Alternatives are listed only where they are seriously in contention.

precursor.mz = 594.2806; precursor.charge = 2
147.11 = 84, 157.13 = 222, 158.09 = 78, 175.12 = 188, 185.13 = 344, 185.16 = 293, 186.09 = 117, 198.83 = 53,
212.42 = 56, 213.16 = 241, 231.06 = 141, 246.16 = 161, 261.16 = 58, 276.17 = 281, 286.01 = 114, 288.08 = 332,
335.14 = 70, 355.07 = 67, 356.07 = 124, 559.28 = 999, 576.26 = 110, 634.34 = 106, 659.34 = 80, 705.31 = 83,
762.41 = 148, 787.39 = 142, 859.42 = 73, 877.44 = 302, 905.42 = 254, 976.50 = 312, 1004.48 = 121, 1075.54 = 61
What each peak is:
ion	m/z
y5	559.28
b3	288.08
y2	276.17
y1	175.12
y7	787.39
b2	231.06
y1-NH3	158.09
Possible peptides:
1. DDGIIDPADTR (prob. 0.99)
Mods: none
Calculated monoisotopic mass: 1186.5466 Da
Error: +0.0 ppm
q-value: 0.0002
Source protein: Methylcrotonoyl-CoA carboxylase beta chain, mitochondrial (MCCC2, Q9HCC0)
Residues: 528-538
Protein's organism: Homo sapiens
Measured neutral mass: 1186.547 Da
Residues the ladder does not order: I5-D6, P7-D9

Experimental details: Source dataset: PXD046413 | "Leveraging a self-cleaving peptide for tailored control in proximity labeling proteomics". The origin of the sample is Homo sapiens. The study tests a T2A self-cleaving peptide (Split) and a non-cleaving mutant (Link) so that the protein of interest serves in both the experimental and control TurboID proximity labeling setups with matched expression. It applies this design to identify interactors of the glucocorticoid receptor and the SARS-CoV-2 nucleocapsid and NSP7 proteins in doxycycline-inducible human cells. Sample details: material: cells; extract: streptavidin pull-down of biotinylated proteins. For digestion, trypsin was used. Measurements were performed with Q Exactive HF as the instrument. Multiply charged fragments may be listed at their singly charged m/z, since the data were charge-deconvoluted.